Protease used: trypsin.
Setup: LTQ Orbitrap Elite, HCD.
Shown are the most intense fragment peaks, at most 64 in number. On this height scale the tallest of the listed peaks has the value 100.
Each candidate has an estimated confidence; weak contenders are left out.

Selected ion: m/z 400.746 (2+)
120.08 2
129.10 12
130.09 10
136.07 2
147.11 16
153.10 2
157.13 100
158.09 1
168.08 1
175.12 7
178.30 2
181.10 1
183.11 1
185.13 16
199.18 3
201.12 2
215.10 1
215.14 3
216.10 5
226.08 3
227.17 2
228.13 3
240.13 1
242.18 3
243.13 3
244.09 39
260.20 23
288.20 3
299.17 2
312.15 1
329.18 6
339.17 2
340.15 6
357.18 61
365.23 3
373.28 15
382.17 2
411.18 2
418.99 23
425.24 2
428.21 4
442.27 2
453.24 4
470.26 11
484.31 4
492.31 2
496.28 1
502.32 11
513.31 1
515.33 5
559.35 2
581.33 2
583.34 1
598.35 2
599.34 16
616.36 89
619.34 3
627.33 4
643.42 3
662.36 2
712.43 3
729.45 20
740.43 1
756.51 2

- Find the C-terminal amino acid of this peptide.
  Lysine (K).

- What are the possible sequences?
  ALNELIK (prob. 0.99)

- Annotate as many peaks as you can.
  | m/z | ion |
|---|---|
| 147.11 | y1 |
| 260.20 | y2 |
| 373.28 | y3 |
| 502.32 | y4 |
| 616.36 | y5 |
| 729.45 | y6 |
| 365.23 | y6++ |
| 185.13 | b2 |
| 299.17 | b3 |
| 428.21 | b4 |
| 129.10 | y1-H2O |
| 130.09 | y1-NH3 |
| 242.18 | y2-H2O |
| 484.31 | y4-H2O |
| 598.35 | y5-H2O |
| 599.34 | y5-NH3 |
| 712.43 | y6-NH3 |
| 411.18 | b4-NH3 |
| 157.13 | a2 |
| 199.18 | int LI-CO |
| 215.14 | int EL-CO |
| 216.10 | int NE-CO |
| 226.08 | int NE-H2O |
| 227.17 | int LI |
| 228.13 | int LN |
| 243.13 | int EL |
| 244.09 | int NE |
| 339.17 | int LNE-H2O |
| 357.18 | int LNE |
| 470.26 | int LNEL |

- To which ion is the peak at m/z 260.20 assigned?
  At m/z 260.20 the ion is y2, which denotes the last 2 residues (IK), charge 1+.

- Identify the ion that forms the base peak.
  The signal at m/z 157.13 is annotated a2: the first 2 residues (AL), charge 1+, minus CO.

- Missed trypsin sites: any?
  Zero.

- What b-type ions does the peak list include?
  b2, b3 and b4.